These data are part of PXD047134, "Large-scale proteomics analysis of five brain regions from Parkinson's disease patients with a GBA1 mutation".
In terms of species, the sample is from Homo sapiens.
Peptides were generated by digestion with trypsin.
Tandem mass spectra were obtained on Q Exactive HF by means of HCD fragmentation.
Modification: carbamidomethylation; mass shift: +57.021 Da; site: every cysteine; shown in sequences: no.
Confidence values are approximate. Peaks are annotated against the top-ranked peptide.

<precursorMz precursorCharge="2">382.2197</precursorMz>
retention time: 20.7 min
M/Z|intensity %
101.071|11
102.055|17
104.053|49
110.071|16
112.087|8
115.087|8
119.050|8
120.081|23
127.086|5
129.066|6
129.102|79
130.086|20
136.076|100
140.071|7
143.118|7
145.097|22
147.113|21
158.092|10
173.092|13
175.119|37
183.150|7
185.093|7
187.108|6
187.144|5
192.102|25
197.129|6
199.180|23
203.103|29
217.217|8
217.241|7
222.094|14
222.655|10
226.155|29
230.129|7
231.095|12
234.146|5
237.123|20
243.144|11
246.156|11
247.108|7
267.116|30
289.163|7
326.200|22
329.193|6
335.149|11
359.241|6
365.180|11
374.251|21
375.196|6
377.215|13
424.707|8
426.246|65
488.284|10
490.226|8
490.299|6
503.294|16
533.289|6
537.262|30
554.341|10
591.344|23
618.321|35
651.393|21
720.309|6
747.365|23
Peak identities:
175.119	y(1)
377.215	y(3)
490.299	y(4)
591.344	y(5)
173.092	b(2)
158.092	y(1)-NH3
145.097	a(2)
112.087	imm R-NH3
Candidates:
* TATITTR (prob. 90%)
Modifications: none
Elemental formula: C31H58N10O12
Error: +1.7 ppm
Explained intensity: 12%
Backbone bonds with an ion: 4 of 6
From protein: E3 ubiquitin-protein ligase UBR4 (UBR4, Q5T4S7)
Precursor neutral mass: 762.425 Da